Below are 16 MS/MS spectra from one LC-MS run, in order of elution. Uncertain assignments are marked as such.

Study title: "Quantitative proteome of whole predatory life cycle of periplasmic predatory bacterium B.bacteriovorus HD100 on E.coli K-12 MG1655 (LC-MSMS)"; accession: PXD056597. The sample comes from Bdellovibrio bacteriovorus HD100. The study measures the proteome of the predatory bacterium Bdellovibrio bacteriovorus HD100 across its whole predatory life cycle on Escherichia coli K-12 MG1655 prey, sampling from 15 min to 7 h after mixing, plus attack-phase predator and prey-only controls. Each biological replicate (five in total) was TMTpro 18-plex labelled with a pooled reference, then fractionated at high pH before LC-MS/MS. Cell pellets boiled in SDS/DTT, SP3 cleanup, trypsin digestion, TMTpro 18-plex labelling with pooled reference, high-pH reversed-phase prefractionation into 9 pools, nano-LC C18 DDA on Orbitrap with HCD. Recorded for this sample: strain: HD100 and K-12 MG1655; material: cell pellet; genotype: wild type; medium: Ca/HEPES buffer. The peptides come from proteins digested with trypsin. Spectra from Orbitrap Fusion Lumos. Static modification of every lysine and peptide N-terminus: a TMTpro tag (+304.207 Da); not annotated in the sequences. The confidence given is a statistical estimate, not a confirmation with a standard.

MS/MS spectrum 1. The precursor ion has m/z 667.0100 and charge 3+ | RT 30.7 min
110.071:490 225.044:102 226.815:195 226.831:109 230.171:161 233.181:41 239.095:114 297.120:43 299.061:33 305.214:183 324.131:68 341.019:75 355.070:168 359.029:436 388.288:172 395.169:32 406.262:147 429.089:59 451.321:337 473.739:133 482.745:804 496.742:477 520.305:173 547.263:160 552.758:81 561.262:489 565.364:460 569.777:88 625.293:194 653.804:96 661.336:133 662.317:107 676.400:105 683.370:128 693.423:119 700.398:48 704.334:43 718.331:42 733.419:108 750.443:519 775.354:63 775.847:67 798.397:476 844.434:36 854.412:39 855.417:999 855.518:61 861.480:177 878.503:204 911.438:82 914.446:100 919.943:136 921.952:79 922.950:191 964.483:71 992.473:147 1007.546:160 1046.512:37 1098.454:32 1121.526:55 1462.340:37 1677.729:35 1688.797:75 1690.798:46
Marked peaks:
y1 +K 451.321
y2 +N 565.364
y3 +Q 693.423
y4 +G 750.443
y5 +Q 878.503
y6 +E 1007.546
b1 +T 406.262
b2 +N 520.305
b3 +Y 683.370
b4 +D 798.397
b5 +G 855.417
b6 +H 992.473
b6++ 496.742
b7 +E 1121.526
b7++ 561.262
b8++ +Q 625.293
b9++ +G 653.804
y3-NH3 676.400
y4-NH3 733.419
y5-NH3 861.480
a6 964.483
prec-NH3+++ 661.336
int. GHE 324.131
int. HEQ 395.169
immonium H 110.071
cleaved tag 305.214
Match: TNYDGHEQGQNK
Match confidence: 99%
Chemical formula: C72[13C]14H133N21[15N]4O29
Theoretical neutral mass: 1998.0052 Da
Organism: Bdellovibrio bacteriovorus

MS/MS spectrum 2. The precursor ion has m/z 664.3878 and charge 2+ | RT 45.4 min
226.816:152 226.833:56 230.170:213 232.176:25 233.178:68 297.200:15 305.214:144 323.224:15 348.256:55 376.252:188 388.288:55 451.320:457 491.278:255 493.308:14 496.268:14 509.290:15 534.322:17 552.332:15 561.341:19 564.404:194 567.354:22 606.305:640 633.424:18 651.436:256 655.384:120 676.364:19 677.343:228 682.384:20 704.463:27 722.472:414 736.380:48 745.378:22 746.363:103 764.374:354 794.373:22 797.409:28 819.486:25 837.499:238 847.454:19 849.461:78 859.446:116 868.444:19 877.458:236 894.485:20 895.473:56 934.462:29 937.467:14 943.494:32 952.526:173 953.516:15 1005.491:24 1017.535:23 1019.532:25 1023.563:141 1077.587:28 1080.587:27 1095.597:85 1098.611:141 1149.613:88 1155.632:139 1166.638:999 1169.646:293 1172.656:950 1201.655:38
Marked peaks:
y1 +K 451.320
y2 +L 564.404
y3 +S 651.436
y4 +A 722.472
y5 +D 837.499
y6 +D 952.526
b1 +A 376.252
b2 +D 491.278
b3 +D 606.305
b4 +A 677.343
b5 +S 764.374
b6 +L 877.458
y3-H2O 633.424
y4-H2O 704.463
y5-H2O 819.486
b5-H2O 746.363
b6-H2O 859.446
a1 348.256
a5 736.380
a6 849.461
prec-H2O++ 655.384
cleaved tag 305.214
Match: ADDASLK
Match confidence: 99%
Chemical formula: C45[13C]14H100N10[15N]4O19
Theoretical neutral mass: 1326.7640 Da
Organism: Bdellovibrio bacteriovorus

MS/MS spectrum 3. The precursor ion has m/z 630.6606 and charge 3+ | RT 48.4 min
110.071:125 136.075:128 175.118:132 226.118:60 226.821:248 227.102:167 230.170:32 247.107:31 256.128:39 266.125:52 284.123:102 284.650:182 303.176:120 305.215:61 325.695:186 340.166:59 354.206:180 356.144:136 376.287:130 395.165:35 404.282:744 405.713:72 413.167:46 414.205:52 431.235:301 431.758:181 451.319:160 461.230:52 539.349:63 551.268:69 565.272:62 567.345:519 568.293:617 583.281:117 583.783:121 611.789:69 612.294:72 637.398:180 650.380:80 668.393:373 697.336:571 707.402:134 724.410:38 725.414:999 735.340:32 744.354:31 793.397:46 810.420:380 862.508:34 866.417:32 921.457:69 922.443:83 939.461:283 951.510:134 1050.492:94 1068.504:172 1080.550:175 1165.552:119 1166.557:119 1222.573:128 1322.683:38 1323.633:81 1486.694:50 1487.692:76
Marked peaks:
y1 +R 175.118
y2 +Q 303.176
y3 +Q 431.235
y4 +H 568.293
y4++ 284.650
y5 +E 697.336
y6 +L 810.420
y6++ 405.713
y7 +E 939.461
y8 +E 1068.504
y9 +P 1165.552
y9++ 583.281
y10 +G 1222.573
y10++ 611.789
y11 +T 1323.633
y12 +Y 1486.694
b1 +V 404.282
b2 +Y 567.345
b3 +T 668.393
b4 +G 725.414
b6 +PE 951.510
b7 +E 1080.550
b9 +LE 1322.683
y3-NH3 414.205
y4-NH3 551.268
y5-H2O++ 340.166
y6-NH3 793.397
y7-H2O 921.457
y7-NH3 922.443
y7-H2O++ 461.230
y8-H2O 1050.492
y12-NH3++ 735.340
b3-H2O 650.380
b4-H2O 707.402
a1 376.287
a2 539.349
int. PE 227.102
int. TGP 256.128
int. HQ 266.125
int. GPE 284.123
int. PEE 356.144
int. EHQ 395.165
int. GPEE 413.167
immonium H 110.071
immonium Y 136.075
cleaved tag 305.215
y9++ iso1 583.783
y10++ iso1 612.294
y9 iso1 1166.557
y12 iso1 1487.692
Match: VYTGPEELEHQQR
Match confidence: 99%
Chemical formula: C76[13C]7H129N21[15N]2O27
Theoretical neutral mass: 1888.9604 Da
Organism: Bdellovibrio bacteriovorus

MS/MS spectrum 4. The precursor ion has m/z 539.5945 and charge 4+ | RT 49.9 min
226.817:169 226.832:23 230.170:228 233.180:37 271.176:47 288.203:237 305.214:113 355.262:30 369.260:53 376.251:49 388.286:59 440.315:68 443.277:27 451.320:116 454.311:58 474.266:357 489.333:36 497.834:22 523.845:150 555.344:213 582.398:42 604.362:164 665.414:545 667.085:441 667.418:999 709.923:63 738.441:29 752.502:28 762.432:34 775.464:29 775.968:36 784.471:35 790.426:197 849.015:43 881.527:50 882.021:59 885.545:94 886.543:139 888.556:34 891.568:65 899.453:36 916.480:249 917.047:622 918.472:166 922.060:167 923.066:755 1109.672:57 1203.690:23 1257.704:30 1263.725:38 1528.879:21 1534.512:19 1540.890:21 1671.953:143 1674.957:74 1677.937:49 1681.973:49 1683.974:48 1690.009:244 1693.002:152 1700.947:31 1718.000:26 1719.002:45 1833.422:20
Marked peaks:
y1 +K 451.320
y3++ +YK 523.845
y7++ 709.923
b1++ +K 369.260
b3++ +GL 454.311
b4++ +S 497.834
b5 +D 1109.672
b5++ 555.344
cleaved tag 305.214
Match: KGLSDYKK
Match confidence: 90%
Chemical formula: C74[13C]28H171N15[15N]8O25
Theoretical neutral mass: 2154.3519 Da
Organism: Bdellovibrio bacteriovorus

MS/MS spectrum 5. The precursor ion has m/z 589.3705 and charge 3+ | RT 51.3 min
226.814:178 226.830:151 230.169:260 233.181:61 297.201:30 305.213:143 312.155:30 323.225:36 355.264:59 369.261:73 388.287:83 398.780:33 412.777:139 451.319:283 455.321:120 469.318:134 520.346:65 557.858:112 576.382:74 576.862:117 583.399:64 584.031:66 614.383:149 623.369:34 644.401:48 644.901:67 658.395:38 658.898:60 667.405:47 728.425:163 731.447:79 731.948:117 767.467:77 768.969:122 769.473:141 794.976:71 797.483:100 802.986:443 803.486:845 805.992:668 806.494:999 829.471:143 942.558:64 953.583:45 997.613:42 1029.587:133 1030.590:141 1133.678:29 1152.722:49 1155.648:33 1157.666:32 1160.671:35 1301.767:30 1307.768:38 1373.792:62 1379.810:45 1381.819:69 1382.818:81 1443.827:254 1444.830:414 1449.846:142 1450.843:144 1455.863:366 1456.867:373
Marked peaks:
y1 +K 451.319
y2 +Y 614.383
y3 +N 728.425
y4 +T 829.471
y5 +L 942.558
y6 +S 1029.587
b1++ +K 369.261
b2++ +S 412.777
b3++ +L 469.318
b5 +TN 1152.722
b5++ 576.862
b6++ +Y 658.395
cleaved tag 305.213
b6++ iso1 658.898
y6 iso1 1030.590
Match: KSLTNYK
Match confidence: 99%
Chemical formula: C62[13C]21H139N13[15N]6O21
Theoretical neutral mass: 1765.0920 Da
Organism: Bdellovibrio bacteriovorus

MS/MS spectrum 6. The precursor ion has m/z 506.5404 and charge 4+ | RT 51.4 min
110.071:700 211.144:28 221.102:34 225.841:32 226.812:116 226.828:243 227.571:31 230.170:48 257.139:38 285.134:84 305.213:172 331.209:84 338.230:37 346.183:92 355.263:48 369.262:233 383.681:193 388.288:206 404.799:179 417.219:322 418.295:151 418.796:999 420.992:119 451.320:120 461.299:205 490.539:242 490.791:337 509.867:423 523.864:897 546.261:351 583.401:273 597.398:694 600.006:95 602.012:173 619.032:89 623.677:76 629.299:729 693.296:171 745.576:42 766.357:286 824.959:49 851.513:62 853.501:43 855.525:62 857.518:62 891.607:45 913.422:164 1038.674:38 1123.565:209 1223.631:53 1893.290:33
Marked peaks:
y3 +GNR 346.183
y4 +A 417.219
y5 +E 546.261
y6 +M(ox) 693.296
b1++ +K 369.262
b2++ +V 418.796
b4++ +PI 523.864
b5++ +F 597.398
y6-CH4SO 629.299
y7-CH4SO 766.357
y8-CH4SO 913.422
y10-CH4SO 1123.565
prec-CH4SO++++ 490.539
int. PI 211.144
int. FH-CO 257.139
int. FH 285.134
immonium H 110.071
cleaved tag 305.213
prec-CH4SO++++ iso1 490.791
Match: KVPIFHM(ox)EAGNR
Match confidence: 99%
Chemical formula: C78[13C]14H149N21[15N]4O23S
Theoretical neutral mass: 2022.1330 Da
Organism: Bdellovibrio bacteriovorus

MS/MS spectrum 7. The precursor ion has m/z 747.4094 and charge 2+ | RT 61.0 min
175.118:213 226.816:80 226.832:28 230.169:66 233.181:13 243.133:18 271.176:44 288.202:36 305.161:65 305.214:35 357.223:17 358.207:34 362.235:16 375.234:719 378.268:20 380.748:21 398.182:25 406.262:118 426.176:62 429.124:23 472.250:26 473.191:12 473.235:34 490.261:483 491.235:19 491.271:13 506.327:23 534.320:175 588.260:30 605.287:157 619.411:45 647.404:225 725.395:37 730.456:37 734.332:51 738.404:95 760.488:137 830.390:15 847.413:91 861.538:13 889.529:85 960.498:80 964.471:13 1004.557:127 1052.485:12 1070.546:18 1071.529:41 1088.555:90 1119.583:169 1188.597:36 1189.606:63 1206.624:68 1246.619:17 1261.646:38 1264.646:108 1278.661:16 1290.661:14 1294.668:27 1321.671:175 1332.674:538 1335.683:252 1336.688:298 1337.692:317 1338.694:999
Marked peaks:
y1 +R 175.118
y2 +L 288.202
y3 +S 375.234
y4 +D 490.261
y5 +D 605.287
y6 +E 734.332
y7 +L 847.413
y8 +L 960.498
y9 +Q 1088.555
b1 +T 406.262
b2 +Q 534.320
b3 +L 647.404
b4 +L 760.488
b5 +E 889.529
b6 +D 1004.557
b7 +D 1119.583
b8 +S 1206.624
y2-NH3 271.176
y3-H2O 357.223
y3-NH3 358.207
y4-H2O 472.250
y4-NH3 473.235
y5-NH3 588.260
y7-NH3 830.390
y9-H2O 1070.546
y9-NH3 1071.529
b8-H2O 1188.597
a1 378.268
a2 506.327
a3 619.411
a5 861.538
prec-H2O++ 738.404
int. LE 243.133
cleaved tag 305.214
Match: TQLLEDDSLR
Match confidence: 99%
Chemical formula: C57[13C]7H109N15[15N]2O23
Theoretical neutral mass: 1492.8058 Da
Organism: Bdellovibrio bacteriovorus

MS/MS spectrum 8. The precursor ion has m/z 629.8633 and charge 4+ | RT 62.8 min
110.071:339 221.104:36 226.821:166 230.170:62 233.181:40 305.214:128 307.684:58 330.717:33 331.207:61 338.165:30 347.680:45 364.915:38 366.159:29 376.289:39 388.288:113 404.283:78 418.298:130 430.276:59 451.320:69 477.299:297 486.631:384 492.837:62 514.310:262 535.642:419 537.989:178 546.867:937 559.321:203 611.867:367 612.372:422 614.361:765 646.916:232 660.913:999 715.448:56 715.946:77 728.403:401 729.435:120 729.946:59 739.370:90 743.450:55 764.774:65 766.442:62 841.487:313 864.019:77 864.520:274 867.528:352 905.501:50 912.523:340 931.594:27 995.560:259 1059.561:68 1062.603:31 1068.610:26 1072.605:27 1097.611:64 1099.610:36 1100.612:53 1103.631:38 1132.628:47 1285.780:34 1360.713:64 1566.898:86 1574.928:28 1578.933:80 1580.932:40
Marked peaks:
y3 +GVR 331.207
y4 +V 430.276
y6 +PS 614.361
y6++ 307.684
y7 +N 728.403
y8 +L 841.487
y9 +A 912.523
y10 +M(ox) 1059.561
b1 +L 418.298
b4++ +IEK 546.867
b6++ +PM 660.913
b7++ +H 729.435
b7+++ 486.631
b8+++ +M(ox) 535.642
b9+++ +A 559.321
y10-CH4SO 995.560
y13-CH4SO 1360.713
int. PMH 366.159
immonium H 110.071
cleaved tag 305.214
Match: LIEKPMHM(ox)ALNPSVGVR
Match confidence: 99%
Chemical formula: C99[13C]14H192N26[15N]4O29S2
Theoretical neutral mass: 2515.4264 Da
Organism: Bdellovibrio bacteriovorus

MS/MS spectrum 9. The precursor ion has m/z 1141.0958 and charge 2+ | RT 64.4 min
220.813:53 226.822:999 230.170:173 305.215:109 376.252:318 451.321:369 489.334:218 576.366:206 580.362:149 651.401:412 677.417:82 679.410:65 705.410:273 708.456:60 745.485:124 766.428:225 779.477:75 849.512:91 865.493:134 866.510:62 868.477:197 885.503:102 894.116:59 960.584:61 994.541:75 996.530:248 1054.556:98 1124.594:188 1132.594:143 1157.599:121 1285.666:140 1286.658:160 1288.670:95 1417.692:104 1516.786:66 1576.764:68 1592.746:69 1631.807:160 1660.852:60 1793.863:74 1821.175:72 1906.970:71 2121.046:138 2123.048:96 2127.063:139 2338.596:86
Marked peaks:
y1 +K 451.321
y2 +E 580.362
y3 +A 651.401
y4 +D 766.428
y5 +V 865.493
y6 +E 994.541
y7 +Y 1157.599
y9 +GA 1285.666
y11 +YQ 1576.764
b1 +A 376.252
b2 +L 489.334
b3 +S 576.366
b4 +E 705.410
b5 +Y 868.477
b6 +Q 996.530
b8 +GA 1124.594
a4 677.417
prec-NH3++ 1132.594
cleaved tag 305.215
Match: ALSEYQGAYEVDAEK
Match confidence: 70%
Close rivals: AISEYQGAYEVDAEK (25%)
The sequence fits with Ile and with Leu.

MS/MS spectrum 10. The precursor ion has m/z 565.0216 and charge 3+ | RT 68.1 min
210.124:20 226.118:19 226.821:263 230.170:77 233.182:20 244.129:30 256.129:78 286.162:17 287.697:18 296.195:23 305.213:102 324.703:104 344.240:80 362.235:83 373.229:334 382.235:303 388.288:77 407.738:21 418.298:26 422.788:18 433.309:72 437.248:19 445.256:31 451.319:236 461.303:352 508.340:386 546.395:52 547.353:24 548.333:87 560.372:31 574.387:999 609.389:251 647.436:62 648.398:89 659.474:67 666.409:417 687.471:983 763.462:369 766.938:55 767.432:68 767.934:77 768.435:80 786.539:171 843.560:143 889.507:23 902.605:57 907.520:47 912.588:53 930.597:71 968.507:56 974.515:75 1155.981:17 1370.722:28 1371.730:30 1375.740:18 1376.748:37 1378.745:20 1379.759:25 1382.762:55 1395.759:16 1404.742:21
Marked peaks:
y1 +K 451.319
y2 +G 508.340
y3 +T 609.389
y4 +G 666.409
y5 +P 763.462
y5++ 382.235
y7 +GS 907.520
b1 +G 362.235
b2 +V 461.303
b3 +L 574.387
b4 +L 687.471
b5 +V 786.539
b6 +G 843.560
b7 +S 930.597
y3-H2O++ 296.195
y4-H2O 648.398
y4-H2O++ 324.703
y5-H2O++ 373.229
y7-H2O 889.507
y7-H2O++ 445.256
b7-H2O 912.588
a2 433.309
a3 546.395
a4 659.474
int. VGS-H2O 226.118
int. VGS 244.129
int. PGT 256.129
cleaved tag 305.213
Match: GVLLVGSPGTGK
Match confidence: 99%
Chemical formula: C64[13C]14H135N15[15N]4O21
Theoretical neutral mass: 1692.0431 Da
Organism: Bdellovibrio bacteriovorus

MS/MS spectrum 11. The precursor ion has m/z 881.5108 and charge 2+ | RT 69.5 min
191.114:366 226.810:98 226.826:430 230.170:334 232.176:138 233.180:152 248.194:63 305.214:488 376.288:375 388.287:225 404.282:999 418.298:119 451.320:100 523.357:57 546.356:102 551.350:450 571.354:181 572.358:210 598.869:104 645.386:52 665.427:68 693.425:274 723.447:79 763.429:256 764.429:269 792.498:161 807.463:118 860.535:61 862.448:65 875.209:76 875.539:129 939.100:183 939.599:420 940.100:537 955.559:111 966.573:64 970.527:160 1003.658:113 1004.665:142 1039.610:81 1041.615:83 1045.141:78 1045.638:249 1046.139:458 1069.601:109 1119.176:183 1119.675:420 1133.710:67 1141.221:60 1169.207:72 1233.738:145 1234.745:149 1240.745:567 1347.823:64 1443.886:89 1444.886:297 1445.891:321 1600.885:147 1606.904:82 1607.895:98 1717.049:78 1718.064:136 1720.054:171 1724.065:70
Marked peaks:
y1 +K 451.320
y5 807.463
y6 +Y 970.527
b1 +L 418.298
b2 +Q 546.356
b3 +F 693.425
b4 +V 792.498
b5 +Y 955.559
b6 +N 1069.601
a3 665.427
cleaved tag 305.214
Match: LQFVYNGGQK
Match confidence: 90%
Chemical formula: C69[13C]14H130N16[15N]4O21
Theoretical neutral mass: 1761.0070 Da
Organism: Bdellovibrio bacteriovorus

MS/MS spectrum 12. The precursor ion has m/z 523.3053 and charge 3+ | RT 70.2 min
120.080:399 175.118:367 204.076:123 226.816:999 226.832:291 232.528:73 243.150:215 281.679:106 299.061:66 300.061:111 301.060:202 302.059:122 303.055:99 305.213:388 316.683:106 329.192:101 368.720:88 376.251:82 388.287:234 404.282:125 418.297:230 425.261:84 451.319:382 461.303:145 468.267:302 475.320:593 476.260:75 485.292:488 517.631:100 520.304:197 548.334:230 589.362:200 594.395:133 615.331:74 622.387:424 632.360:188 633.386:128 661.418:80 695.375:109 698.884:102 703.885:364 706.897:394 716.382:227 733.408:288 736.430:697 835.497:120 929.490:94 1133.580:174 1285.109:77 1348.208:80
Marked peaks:
y1 +R 175.118
y4 +PGR 485.292
y4++ 243.150
y5 +F 632.360
y5++ 316.683
y6 +T 733.408
b1 +I 418.297
b2 +G 475.320
b3 +F 622.387
b4 +N 736.430
b5 +V 835.497
y4-NH3 468.267
y5-NH3 615.331
y6-NH3 716.382
y8-NH3 929.490
y10-NH3 1133.580
a3 594.395
prec-NH3+++ 517.631
immonium F 120.080
cleaved tag 305.213
Match: IGFNVTFPGRR
Match confidence: 99%
Chemical formula: C66[13C]7H115N19[15N]2O17
Theoretical neutral mass: 1566.8955 Da
Organism: Bdellovibrio bacteriovorus

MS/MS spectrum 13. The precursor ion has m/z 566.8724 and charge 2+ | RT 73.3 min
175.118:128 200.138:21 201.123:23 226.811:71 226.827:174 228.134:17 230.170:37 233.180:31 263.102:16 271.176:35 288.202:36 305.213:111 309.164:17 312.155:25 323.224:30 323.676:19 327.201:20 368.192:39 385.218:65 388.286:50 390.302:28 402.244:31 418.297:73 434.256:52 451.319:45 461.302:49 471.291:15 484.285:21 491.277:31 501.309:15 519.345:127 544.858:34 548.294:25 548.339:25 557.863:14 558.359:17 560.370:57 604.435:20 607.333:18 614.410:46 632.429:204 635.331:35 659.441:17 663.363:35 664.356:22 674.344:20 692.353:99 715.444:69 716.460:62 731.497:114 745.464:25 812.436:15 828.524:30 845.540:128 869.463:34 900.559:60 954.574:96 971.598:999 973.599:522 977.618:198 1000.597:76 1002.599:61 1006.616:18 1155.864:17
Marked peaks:
y1 +R 175.118
y2 +L 288.202
y3 +N 402.244
y4 +V 501.309
y6 +TL 715.444
b1 +L 418.297
b2 +T 519.345
b3 +L 632.429
b4 +V 731.497
b5 +N 845.540
y2-NH3 271.176
y3-NH3 385.218
y4-NH3 484.285
a1 390.302
a3 604.435
prec-H2O++ 557.863
prec-NH3++ 558.359
int. LVN 327.201
cleaved tag 305.213
Match: LTLVNLR
Match confidence: 99%
Chemical formula: C45[13C]7H94N12[15N]2O13
Theoretical neutral mass: 1131.7300 Da
Organism: Bdellovibrio bacteriovorus

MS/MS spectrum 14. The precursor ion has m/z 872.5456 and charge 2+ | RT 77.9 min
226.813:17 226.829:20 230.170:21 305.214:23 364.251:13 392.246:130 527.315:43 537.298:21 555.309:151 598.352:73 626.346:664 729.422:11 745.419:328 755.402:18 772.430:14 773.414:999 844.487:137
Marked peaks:
cleaved tag 305.214
Match: YVVGSSLVLAK
Match confidence: 60%

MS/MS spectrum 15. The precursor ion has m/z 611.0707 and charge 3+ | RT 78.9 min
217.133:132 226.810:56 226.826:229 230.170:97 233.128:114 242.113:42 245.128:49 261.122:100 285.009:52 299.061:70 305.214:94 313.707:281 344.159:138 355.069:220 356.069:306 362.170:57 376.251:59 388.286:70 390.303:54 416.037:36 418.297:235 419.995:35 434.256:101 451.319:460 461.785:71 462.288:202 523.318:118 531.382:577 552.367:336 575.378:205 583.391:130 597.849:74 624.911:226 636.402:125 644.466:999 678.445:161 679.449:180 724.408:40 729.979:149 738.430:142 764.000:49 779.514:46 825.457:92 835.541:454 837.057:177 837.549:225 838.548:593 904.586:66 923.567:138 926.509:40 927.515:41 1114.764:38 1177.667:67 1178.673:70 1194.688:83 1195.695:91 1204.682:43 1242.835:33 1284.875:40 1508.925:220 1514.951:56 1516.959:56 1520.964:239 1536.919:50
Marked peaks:
y5 583.391
y7 +KV 1114.764
y9 +GL 1284.875
b1 +E 434.256
b5++ 575.378
b6++ +V 624.911
b8++ +PL 729.979
b9++ +V 779.514
cleaved tag 305.214
Match: ELGLKVPLVVR
Match confidence: 90%
Chemical formula: C73[13C]14H153N17[15N]4O20
Theoretical neutral mass: 1830.1952 Da
Organism: Bdellovibrio bacteriovorus

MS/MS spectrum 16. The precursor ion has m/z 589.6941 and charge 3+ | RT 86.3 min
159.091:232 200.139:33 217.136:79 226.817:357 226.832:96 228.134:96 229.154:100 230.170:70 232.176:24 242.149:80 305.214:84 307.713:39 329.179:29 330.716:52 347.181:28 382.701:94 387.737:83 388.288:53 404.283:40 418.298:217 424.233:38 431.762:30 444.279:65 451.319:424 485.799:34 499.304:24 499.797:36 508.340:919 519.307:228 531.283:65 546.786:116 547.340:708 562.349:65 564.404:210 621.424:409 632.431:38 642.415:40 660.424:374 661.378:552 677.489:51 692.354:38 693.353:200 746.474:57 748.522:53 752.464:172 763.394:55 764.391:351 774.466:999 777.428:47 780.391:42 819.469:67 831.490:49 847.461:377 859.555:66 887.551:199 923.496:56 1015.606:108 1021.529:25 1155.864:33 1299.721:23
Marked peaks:
y1 +K 451.319
y2 +G 508.340
y3 +L 621.424
y4 +M 752.464
b1 +L 418.298
b2 +E 547.340
b3 +I 660.424
b4 +N 774.466
b5 +L 887.551
b6 +Q 1015.606
b3-H2O 642.415
b9-NH3 1299.721
a3 632.431
a4 746.474
a5 859.555
int. IN-CO 200.139
int. IN 228.134
int. LQ 242.149
cleaved tag 305.214
Match: LEINLQMLGK
Match confidence: 99%
Chemical formula: C67[13C]14H141N15[15N]4O21S
Theoretical neutral mass: 1766.0621 Da
Organism: Bdellovibrio bacteriovorus